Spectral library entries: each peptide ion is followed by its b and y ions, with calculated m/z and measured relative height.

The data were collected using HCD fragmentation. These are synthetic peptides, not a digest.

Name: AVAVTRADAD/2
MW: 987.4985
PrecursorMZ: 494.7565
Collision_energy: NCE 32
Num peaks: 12
134.045 5 y1+
171.113 46 b2+
205.082 3 y2+
242.150 18 b3+
341.218 1 b4+
547.247 3 y5+
648.295 32 y6+
747.363 25 y7+
784.431 4 b8+
818.400 100 y8+
855.468 1 b9+
917.469 1 y9+

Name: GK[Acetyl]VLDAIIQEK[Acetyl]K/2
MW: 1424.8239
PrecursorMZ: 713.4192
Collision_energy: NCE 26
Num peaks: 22
147.113 7 y1+
228.134 100 b2+
317.218 11 y2+
327.203 76 b3+
440.287 12 b4+
446.261 13 y3+
555.314 8 b5+
574.320 24 y4+
626.351 12 b6+
640.366 2 b11++
684.909 1 y11++
687.404 39 y5+
739.435 14 b7+
800.488 24 y6+
852.519 7 b8+
871.525 29 y7+
980.578 2 b9+
986.552 61 y8+
1099.636 87 y9+
1109.620 2 b10+
1198.704 50 y10+
1279.726 3 b11+

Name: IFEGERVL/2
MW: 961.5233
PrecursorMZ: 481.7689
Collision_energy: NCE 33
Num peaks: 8
132.102 2 y1+
261.160 12 b2+
387.271 5 y3+
516.314 3 y4+
573.336 50 y5+
702.378 100 y6+
831.436 1 b7+
849.446 60 y7+

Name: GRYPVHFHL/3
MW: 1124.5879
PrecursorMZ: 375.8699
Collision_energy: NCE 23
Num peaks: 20
132.102 27 y1+
189.100 2 b3++
214.130 5 b2+
237.627 7 b4++
269.161 32 y2+
277.148 31 y4++
287.161 3 b5++
355.690 23 b6++
375.208 8 y6++
377.193 100 b3+
416.229 26 y3+
429.224 13 b7++
456.740 4 y7++
474.246 3 b4+
497.754 50 b8++
553.288 50 y4+
573.314 42 b5+
652.357 5 y5+
710.373 12 b6+
857.442 28 b7+

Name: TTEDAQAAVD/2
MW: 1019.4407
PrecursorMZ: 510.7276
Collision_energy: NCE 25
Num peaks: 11
134.045 27 y1+
203.103 8 b2+
233.113 64 y2+
304.150 4 y3+
375.187 4 y4+
447.172 5 b4+
518.209 7 b5+
646.268 17 b6+
717.305 58 b7+
788.342 100 b8+
887.411 4 b9+

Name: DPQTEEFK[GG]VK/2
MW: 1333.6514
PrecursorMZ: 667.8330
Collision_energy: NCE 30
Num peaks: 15
147.113 32 y1+
213.087 26 b2+
246.181 17 y2+
341.146 23 b3+
442.193 11 b4+
488.319 23 y3+
561.793 3 y8++
571.236 5 b5+
610.320 63 y9++
635.388 25 y4+
700.278 8 b6+
764.430 34 y5+
893.473 58 y6+
994.520 100 y7+
1122.579 25 y8+

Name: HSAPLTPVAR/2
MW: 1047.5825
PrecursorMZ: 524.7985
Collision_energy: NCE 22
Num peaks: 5
225.098 78 b2+
296.135 56 b3+
753.462 100 y7+
824.499 78 y8+
911.531 44 y9+

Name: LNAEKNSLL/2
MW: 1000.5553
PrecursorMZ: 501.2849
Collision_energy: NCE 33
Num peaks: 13
132.102 84 y1+
228.134 100 b2+
245.186 15 y2+
299.171 19 b3+
379.196 5 b7++
428.214 9 b4+
574.356 37 y5+
670.352 13 b6+
703.398 29 y6+
757.384 83 b7+
774.436 79 y7+
870.468 16 b8+
888.479 44 y8+

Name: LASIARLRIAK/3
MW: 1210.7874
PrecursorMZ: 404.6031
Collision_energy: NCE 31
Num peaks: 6
147.113 3 y1+
185.128 6 b2+
414.282 1 y7++
470.824 3 y8++
514.340 62 y9++
549.859 100 y10++